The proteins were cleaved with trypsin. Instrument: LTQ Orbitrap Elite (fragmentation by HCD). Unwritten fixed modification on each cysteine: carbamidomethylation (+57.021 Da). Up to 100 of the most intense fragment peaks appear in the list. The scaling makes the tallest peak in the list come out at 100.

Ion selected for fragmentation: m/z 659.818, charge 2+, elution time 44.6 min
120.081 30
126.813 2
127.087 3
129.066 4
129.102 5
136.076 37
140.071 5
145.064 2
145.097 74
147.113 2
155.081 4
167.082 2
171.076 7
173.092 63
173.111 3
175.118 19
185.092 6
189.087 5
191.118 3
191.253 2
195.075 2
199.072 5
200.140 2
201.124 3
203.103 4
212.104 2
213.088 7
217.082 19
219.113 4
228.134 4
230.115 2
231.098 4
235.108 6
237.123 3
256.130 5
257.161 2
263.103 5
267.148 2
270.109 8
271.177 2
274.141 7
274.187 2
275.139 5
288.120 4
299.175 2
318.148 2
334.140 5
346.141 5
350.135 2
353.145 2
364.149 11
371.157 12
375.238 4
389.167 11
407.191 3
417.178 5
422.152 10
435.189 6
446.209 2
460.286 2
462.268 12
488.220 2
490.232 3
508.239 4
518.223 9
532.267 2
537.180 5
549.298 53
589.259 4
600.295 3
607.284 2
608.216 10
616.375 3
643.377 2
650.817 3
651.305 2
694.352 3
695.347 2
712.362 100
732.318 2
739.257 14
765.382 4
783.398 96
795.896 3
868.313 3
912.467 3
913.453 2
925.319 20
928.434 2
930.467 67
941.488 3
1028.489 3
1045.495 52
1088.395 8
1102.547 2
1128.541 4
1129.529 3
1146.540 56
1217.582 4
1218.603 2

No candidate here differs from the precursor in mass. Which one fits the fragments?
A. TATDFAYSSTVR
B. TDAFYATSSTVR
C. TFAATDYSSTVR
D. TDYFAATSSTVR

A: TATDFAYSSTVR.

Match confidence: 99%
Fragment matches:
| m/z | ion |
|---|---|
| 120.081 | imm F |
| 136.076 | imm Y |
| 145.097 | a2 |
| 155.081 | b2-H2O |
| 171.076 | int ST-H2O |
| 173.092 | b2 |
| 175.118 | y1 |
| 189.087 | int ST |
| 191.118 | int FA-CO |
| 199.072 | int TD-H2O |
| 201.124 | int TV |
| 217.082 | int TD |
| 219.113 | int FA |
| 235.108 | int AY |
| 256.130 | b3-H2O |
| 257.161 | y2-NH3 |
| 263.103 | int DF |
| 270.109 | int ATD-H2O |
| 274.141 | b3 |
| 274.187 | y2 |
| 288.120 | int ATD |
| 334.140 | int DFA |
| 346.141 | int TDF-H2O |
| 364.149 | int TDF |
| 371.157 | b4-H2O |
| 375.238 | y3 |
| 389.167 | b4 |
| 435.189 | int ATDF |
| 462.268 | y4 |
| 518.223 | b5-H2O |
| 532.267 | y5-NH3 |
| 549.298 | y5 |
| 589.259 | b6-H2O |
| 650.817 | prec-H2O++ |
| 651.305 | prec-NH3++ |
| 694.352 | y6-H2O |
| 712.362 | y6 |
| 765.382 | y7-H2O |
| 783.398 | y7 |
| 930.467 | y8 |
| 1045.495 | y9 |
| 1128.541 | y10-H2O |
| 1146.540 | y10 |
| 1217.582 | y11 |